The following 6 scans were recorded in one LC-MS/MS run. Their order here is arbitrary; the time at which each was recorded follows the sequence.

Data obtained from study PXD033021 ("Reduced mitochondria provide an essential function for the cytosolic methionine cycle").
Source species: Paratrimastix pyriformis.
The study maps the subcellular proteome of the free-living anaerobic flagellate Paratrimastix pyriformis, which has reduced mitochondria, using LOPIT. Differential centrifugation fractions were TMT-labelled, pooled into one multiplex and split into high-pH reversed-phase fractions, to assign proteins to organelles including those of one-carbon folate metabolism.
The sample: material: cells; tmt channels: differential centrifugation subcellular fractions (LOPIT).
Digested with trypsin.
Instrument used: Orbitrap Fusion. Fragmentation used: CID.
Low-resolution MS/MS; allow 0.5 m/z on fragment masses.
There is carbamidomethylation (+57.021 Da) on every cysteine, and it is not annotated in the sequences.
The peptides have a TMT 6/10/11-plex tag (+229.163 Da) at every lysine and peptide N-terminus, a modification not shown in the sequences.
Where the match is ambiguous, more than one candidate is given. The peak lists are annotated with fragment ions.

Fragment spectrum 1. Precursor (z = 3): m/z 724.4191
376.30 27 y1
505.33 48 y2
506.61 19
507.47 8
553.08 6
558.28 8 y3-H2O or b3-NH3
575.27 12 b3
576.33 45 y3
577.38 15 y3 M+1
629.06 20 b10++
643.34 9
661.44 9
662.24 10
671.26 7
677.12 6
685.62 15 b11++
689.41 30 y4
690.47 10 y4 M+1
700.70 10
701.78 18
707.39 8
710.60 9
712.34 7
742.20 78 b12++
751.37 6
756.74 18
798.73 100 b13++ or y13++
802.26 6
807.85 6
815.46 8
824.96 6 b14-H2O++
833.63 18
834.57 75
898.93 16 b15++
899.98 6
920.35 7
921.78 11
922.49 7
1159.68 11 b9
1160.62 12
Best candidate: MVDPGTLTDPLLIAEK, 99%
Elution time: 150.7 minutes

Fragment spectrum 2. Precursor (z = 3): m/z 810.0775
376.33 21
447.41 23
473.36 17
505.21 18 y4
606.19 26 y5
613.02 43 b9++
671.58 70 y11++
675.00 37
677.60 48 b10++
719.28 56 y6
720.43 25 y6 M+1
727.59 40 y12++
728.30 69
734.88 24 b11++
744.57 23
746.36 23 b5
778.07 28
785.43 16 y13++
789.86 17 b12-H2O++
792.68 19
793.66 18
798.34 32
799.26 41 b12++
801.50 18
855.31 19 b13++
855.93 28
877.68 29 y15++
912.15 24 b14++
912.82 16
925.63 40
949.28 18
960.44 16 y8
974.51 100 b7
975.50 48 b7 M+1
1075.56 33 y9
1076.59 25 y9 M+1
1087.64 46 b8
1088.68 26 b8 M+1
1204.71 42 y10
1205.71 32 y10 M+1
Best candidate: ICGDALDIHEDQILTGSWR, 99%
Elution time: 124.7 minutes

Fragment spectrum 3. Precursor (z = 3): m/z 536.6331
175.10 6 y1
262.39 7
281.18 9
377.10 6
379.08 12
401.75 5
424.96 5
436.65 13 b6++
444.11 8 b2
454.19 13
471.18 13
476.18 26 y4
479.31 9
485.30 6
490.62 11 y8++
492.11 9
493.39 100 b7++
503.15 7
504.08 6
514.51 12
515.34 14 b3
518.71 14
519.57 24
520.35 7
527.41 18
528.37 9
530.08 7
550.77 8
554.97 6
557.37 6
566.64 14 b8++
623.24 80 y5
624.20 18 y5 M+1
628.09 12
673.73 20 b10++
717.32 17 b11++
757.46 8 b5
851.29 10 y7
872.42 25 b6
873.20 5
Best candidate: TLAIEDIFDVSR, 99%
Elution time: 144.6 minutes

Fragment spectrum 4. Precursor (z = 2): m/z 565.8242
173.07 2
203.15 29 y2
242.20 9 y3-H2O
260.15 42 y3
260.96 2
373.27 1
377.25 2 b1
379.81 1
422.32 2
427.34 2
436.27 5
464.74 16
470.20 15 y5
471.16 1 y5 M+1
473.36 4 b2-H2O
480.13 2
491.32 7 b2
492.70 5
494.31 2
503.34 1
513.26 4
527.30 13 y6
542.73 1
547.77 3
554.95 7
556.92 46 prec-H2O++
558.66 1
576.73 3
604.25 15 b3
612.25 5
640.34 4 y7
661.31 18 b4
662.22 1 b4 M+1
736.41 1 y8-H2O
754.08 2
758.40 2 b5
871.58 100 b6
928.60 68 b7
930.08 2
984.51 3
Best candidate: FNIGPIGPS, 99%
Elution time: 131.5 minutes

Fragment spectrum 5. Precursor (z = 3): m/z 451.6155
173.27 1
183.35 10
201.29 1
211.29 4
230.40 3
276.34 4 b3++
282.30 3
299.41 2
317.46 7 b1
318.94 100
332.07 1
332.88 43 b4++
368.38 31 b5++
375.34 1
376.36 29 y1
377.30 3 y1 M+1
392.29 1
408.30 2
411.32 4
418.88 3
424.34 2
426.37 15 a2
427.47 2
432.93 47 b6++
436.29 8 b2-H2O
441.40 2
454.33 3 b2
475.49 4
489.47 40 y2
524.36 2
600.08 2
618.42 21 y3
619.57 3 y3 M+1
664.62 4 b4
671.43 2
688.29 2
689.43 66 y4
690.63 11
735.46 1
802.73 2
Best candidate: SHPIAELK, 99%
Elution time: 58.8 minutes

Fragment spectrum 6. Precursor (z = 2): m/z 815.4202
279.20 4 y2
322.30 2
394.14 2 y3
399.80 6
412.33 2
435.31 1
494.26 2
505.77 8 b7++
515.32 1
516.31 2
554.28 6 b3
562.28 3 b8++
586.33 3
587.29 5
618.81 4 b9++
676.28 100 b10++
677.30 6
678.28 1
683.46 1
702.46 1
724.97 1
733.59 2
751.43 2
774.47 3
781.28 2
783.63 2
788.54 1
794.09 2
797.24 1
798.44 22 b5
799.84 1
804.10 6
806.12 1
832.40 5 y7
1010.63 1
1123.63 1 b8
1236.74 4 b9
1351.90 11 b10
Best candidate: ARPEDPDIIDPY, 99%
Elution time: 95.2 minutes